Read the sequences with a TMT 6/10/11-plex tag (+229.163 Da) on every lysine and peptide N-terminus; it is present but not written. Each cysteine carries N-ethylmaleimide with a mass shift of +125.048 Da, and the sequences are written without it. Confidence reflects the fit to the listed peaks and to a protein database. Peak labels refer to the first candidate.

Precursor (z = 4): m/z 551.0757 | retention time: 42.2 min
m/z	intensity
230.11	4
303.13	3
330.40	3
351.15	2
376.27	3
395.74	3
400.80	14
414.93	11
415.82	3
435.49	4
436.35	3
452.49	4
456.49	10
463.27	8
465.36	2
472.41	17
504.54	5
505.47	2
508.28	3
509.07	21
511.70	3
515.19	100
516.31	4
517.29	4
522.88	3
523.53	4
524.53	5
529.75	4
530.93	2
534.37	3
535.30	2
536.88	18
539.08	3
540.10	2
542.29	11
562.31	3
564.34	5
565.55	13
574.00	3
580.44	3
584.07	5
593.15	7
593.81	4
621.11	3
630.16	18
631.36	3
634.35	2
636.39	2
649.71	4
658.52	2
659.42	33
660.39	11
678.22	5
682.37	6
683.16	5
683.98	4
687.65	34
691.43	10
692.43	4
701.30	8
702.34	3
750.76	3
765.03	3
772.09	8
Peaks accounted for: 376.27 (y1+), 562.31 (y3+), 659.42 (y4+), 565.55 (y6++), 630.16 (y7++), 687.65 (y8++), 634.35 (b3+), 691.43 (b4+), 414.93 (b5++), 472.41 (b6++), 536.88 (b7++), 772.09 (b9++), 515.19 (b9+++), 509.07 (y5++ or b9-H2O+++), 660.39 (y4+ isotope), 692.43 (b4+ isotope)
Plausible peptides:
1. FAWGHDELKPVSK (0.99)
Chemical formula: C95[13C]12H164N21[15N]3O25; Calculated mass: 2200.2613 Da; Mass error: +5.6 ppm; Matched intensity: 60%; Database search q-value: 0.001; Neutral mass: 2200.274 Da; Stretches of unproven order: F1-W3, L8-K9, V11-S12

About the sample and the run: The sample material stems from Mus musculus. Digestion enzyme: trypsin. Recorded with CID fragmentation (instrument: LTQ Orbitrap Velos). Fragment tolerance: 0.5 m/z.